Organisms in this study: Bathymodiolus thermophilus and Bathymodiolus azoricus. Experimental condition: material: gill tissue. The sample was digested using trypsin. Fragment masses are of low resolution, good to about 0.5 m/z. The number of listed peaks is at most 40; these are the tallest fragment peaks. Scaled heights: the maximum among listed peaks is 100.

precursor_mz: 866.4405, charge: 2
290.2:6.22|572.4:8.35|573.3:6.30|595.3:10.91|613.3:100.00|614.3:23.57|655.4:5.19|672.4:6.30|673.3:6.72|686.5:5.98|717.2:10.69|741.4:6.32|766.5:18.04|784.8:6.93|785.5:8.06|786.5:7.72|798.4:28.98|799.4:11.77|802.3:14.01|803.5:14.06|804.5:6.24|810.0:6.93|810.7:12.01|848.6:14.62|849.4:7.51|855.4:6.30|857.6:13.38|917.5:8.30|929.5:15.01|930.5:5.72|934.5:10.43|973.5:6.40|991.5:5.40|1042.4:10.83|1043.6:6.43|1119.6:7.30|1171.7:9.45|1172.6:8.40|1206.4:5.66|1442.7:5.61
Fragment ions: 290.2: y2+; 595.3: y5-H2O+; 613.3: y5+; 614.3: y5+ M+1; 672.4: b6-H2O+; 673.3: b6-NH3+; 717.2: y12++; 741.4: y6+; 766.5: y13++; 785.5: b7-H2O+; 798.4: y7+; 799.4: y7+ M+1; 803.5: b7+; 804.5: b7+ M+1; 857.6: precursor-H2O++; 917.5: b8-NH3+; 929.5: y8+; 930.5: y8+ M+1; 934.5: b8+; 973.5: b9-H2O+; 991.5: b9+; 1042.4: y9+; 1043.6: y9+ M+1; 1119.6: b10+; 1171.7: y10+; 1172.6: y10+ M+1; 1442.7: b13+
ID: SIVNFELMGKPPEDR
P(correct): 99%
PTMs: none | Formula: C76H122N20O24S | Monoisotopic mass: 1730.8662 Da | Mass error: +0.2 ppm | Bond coverage: 9 of 14 | Precursor neutral mass: 1730.866 Da